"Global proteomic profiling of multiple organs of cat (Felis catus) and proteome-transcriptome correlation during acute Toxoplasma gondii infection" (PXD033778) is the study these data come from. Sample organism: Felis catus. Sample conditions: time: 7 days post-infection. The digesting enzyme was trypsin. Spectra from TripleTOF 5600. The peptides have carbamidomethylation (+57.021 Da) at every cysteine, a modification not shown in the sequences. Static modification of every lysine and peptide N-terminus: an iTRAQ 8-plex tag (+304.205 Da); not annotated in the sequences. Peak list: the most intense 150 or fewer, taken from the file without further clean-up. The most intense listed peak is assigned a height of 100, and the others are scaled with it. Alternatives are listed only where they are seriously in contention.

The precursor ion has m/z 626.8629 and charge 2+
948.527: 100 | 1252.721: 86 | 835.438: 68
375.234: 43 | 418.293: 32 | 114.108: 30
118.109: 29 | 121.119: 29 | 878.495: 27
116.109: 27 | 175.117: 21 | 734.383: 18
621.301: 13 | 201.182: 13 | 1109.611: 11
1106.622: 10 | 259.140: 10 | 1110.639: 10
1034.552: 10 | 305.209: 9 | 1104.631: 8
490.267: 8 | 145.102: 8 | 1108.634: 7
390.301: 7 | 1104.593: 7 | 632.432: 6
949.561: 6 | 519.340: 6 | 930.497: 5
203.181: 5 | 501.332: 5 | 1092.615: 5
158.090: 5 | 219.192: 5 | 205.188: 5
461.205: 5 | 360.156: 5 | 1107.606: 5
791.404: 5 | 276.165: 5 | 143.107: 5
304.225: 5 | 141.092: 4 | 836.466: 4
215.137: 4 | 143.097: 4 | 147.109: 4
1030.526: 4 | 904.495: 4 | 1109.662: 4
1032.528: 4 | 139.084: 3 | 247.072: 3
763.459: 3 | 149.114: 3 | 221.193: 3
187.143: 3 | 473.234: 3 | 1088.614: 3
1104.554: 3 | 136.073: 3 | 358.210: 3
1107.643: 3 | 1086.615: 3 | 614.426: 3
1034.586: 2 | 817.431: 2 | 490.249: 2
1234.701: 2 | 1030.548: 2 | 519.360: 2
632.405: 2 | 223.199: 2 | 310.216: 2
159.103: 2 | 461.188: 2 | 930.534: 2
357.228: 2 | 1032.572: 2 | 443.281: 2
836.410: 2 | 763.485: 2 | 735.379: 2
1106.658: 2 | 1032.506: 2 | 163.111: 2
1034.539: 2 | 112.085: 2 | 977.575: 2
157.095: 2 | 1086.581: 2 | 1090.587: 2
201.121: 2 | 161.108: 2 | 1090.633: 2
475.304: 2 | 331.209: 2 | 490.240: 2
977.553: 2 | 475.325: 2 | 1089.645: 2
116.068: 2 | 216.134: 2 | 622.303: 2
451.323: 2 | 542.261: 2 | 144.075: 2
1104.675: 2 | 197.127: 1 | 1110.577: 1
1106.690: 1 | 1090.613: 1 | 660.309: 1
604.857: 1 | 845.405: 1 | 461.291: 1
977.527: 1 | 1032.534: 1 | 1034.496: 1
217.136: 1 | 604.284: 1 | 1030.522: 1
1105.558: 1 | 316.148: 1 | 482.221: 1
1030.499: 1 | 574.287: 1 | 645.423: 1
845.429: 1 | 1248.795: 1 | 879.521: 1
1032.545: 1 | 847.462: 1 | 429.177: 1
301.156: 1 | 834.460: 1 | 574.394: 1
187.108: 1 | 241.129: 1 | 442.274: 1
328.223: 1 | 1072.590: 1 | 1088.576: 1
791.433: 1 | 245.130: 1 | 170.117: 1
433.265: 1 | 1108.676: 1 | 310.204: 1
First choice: ITLMDVTR (confidence 0.99)
Molecular formula: C47[13C]7H97N14[15N]O16S; Error: -4.1 ppm; Matched intensity: 56%; Cleavages seen: 7 of 7; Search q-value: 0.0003; Stretches of unproven order: none
Peak identities:
114.108	reporter ion
116.109	reporter ion
118.109	reporter ion
121.119	reporter ion
158.090	y1-NH3
175.117	y1
259.140	y2-NH3
276.165	y2
305.209	whole tag
316.148	int(DVT)
357.228	y3-H2O
358.210	y3-NH3
360.156	int(LMD)
375.234	y3
390.301	a1
418.293	b1
461.205	int(TLMD)
473.234	y4-NH3
490.267	y4
501.332	b2-H2O
519.340	b2
604.284	y5-NH3
614.426	b3-H2O
621.301	y5
622.303	y5 M+1
632.432	b3
734.383	y6
763.459	b4
817.431	y7-H2O
835.438	y7
878.495	b5
949.561	a6
977.575	b6
1252.721	prec